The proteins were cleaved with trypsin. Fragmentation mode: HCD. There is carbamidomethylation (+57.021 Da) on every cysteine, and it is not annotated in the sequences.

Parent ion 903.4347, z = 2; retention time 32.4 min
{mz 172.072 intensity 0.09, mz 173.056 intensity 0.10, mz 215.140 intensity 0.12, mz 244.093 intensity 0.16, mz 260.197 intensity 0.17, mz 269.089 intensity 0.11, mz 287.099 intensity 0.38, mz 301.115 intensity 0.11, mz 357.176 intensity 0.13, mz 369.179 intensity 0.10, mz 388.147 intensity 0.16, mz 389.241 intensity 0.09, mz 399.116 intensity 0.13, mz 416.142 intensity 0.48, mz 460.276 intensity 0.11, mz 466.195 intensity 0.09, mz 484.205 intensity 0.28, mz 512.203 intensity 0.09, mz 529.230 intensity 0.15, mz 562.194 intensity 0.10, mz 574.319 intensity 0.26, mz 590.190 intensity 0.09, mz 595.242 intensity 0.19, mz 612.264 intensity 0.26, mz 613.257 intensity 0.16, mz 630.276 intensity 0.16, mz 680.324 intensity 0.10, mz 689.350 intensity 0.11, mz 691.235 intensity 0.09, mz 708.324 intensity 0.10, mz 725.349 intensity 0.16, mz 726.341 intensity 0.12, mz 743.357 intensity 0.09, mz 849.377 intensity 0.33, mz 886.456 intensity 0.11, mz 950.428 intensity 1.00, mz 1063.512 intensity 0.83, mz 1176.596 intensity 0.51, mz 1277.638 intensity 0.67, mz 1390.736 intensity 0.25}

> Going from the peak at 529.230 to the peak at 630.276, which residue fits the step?
Difference 101.046, in line with threonine (T) (residue mass 101.048).

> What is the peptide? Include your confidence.
DGNELTLLTCDNAEIK - very high, 99%

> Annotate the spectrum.
950.43 = y8+; 1063.51 = y9+; 1277.64 = y11+; 1176.60 = y10+; 416.14 = b4+; 287.10 = b3+; 849.38 = y7+; 612.26 = b6-H2O+; 574.32 = y5+; 1390.74 = y12+; 260.20 = y2+; 244.09 = int. NE; 613.26 = b6-NH3+; 725.35 = b7-H2O+; 388.15 = a4+; 630.28 = b6+; 529.23 = b5+; 399.12 = b4-NH3+; 357.18 = int. NEL; 726.34 = b7-NH3+; 215.14 = int. LT; 689.35 = y6+; 460.28 = y4+; 301.12 = int. GNE; 269.09 = b3-H2O+; 173.06 = b2+; 172.07 = int. GN; 389.24 = y3+; 743.36 = b7+; 512.20 = b5-NH3+